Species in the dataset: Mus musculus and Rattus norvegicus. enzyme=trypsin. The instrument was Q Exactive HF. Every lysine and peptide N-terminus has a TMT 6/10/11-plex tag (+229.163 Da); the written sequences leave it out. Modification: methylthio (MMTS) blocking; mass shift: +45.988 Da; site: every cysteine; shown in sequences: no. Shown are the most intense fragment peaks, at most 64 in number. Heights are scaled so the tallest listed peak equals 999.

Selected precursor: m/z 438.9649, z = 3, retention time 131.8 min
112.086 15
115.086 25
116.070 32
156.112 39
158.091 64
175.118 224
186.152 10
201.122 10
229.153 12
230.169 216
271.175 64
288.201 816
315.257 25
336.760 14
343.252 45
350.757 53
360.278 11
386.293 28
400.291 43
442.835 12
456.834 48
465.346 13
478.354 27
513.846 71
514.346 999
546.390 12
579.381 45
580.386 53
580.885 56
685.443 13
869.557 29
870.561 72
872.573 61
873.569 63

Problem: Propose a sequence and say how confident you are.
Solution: LKVLDLR, 98%

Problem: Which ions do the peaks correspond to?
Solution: 514.346 b_5^2, 288.201 y_2, 175.118 y_1, 230.169 cleaved tag, 271.175 y_2-NH3, 158.091 y_1-NH3, 350.757 b_2^2, 456.834 b_4^2, 343.252 b_1, 400.291 b_3^2, 315.257 a_1, 112.086 imm. R-NH3, 685.443 internal-KVLD

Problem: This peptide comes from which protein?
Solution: Troponin I, slow skeletal muscle (Tnni1, Q9WUZ5, Mus musculus), residues 99 to 105; the same sequence is also encoded elsewhere (other genes: 7).

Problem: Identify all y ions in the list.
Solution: y1 and y2.

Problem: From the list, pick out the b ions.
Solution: b1, b2, b3, b4 and b5.